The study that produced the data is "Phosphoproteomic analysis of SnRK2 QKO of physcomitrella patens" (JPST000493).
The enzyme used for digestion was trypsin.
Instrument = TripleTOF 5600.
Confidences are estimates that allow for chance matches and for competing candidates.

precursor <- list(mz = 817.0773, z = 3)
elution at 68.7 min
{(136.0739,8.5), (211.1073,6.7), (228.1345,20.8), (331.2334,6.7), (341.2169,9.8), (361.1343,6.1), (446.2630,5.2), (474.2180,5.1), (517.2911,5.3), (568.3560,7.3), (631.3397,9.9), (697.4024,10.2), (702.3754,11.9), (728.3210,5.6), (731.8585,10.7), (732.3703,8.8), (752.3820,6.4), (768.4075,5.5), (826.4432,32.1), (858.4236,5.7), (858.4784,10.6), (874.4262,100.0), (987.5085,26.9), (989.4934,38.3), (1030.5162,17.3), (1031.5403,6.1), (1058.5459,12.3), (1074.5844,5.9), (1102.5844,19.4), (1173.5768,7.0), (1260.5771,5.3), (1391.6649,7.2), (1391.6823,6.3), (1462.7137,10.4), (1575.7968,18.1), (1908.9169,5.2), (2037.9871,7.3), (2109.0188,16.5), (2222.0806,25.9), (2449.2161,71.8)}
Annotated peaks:
y3 331.23
y4 446.26
y5 517.29
y6 631.34
y7 702.38
y9 874.43
y10 987.51
y11 1058.55
y12 1173.58
b5 568.36
b6 697.40
b7 826.44
b8 989.49
b9 1102.58
b12 1391.68
b13 1462.71
b13++ 731.86
b14 1575.80
prec 2449.22
int. VQ 228.13
int. VQL 341.22
int. SSDA 361.13
imm Y 136.07
Best hit: RVQLAEEYLSSDALGDANADAIK
Confidence: confident
Chemical formula: C104H169N29O39
Theoretical neutral mass: 2448.2132 Da
Share of listed intensity explained: 75%
Backbone bonds with an ion: 14 of 22
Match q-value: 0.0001